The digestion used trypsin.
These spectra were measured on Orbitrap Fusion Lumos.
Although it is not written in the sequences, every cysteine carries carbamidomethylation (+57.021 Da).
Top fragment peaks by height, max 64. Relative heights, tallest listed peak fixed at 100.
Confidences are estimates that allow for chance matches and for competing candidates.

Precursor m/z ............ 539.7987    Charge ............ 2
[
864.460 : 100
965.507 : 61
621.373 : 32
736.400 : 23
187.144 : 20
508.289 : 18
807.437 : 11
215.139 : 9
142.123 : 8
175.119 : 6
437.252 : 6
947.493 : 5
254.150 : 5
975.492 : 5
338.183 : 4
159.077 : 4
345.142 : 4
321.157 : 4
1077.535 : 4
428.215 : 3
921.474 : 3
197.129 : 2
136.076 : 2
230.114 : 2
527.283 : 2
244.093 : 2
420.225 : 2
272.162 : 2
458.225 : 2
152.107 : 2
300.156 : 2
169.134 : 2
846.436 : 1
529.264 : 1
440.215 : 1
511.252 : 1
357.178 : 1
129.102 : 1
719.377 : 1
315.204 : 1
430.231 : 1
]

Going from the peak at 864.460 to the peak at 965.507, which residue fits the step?
For a gap of 101.047, the match is threonine (T), with residue mass 101.048.

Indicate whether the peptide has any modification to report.
No, nothing to report.

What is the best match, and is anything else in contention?
#1 ITGADLAVYR: 0.99

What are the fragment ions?
immonium Y 136.076, TG internal 159.077, y(1) 175.119, a(2) 187.144, b(2)-H2O 197.129, b(2) 215.139, TGA internal 230.114, GAD internal 244.093, b(3)-H2O 254.150, b(3) 272.162, ADL internal 300.156, y(2)-NH3 321.157, y(2) 338.183, TGAD internal 345.142, GADL internal 357.178, y(3)-NH3 420.225, a(5) 430.231, y(3) 437.252, b(5)-H2O 440.215, b(5) 458.225, y(4) 508.289, y(5) 621.373, y(6)-NH3 719.377, y(6) 736.400, y(7) 807.437, y(8) 864.460, y(9)-H2O 947.493, y(9) 965.507

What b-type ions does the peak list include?
b2, b3 and b5.